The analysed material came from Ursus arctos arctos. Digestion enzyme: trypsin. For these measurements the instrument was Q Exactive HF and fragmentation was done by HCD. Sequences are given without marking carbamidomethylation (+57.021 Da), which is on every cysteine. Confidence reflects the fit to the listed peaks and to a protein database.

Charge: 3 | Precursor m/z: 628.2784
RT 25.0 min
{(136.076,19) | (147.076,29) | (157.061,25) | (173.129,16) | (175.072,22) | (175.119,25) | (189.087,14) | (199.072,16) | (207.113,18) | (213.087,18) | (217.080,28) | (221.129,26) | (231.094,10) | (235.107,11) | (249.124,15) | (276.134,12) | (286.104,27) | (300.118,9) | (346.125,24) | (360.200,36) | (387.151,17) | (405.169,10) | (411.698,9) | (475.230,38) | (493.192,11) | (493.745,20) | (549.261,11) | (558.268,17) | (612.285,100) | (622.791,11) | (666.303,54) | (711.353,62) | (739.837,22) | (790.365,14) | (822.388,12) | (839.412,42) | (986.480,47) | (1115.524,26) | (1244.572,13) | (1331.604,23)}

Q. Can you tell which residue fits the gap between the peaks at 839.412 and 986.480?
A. The two peaks differ by 147.068; this matches phenylalanine (F), residue mass 147.068.

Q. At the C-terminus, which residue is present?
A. Arginine [R].

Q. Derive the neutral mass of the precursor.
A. (m/z − 1.00728) × 3 = 1881.813 Da.

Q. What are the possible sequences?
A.
#1 SSETFSEEFQVHDANR	99%

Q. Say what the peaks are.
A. 175.12 -> y1, 360.20 -> y3, 475.23 -> y4, 612.29 -> y5, 711.35 -> y6, 839.41 -> y7, 986.48 -> y8, 493.75 -> y8^2, 1115.52 -> y9, 558.27 -> y9^2, 1244.57 -> y10, 622.79 -> y10^2, 1331.60 -> y11, 666.30 -> y11^2, 739.84 -> y12^2, 790.37 -> y13^2, 175.07 -> b2, 822.39 -> y7-17, 411.70 -> y7-17^2, 549.26 -> y9-18^2, 157.06 -> b2-18, 286.10 -> b3-18, 387.15 -> b4-18, 147.08 -> a2, 189.09 -> internal SE-28, 199.07 -> internal SE-18, 207.11 -> internal FS-28, 217.08 -> internal SE, 221.13 -> internal TF-28, 235.11 -> internal FS, 249.12 -> internal TF, 276.13 -> internal FQ, 346.13 -> internal SEE, 493.19 -> internal FSEE

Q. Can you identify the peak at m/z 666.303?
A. The signal at m/z 666.303 is annotated y11^2: the last 11 residues (SEEFQVHDANR), charge 2+.

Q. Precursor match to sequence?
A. Since the calculated m/z is 628.2783, the error works out to +0.2 ppm.

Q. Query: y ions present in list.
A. y1, y3, y4, y5, y6, y7, y8, y9, y10, y11, y12 and y13.

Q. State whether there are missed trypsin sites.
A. No.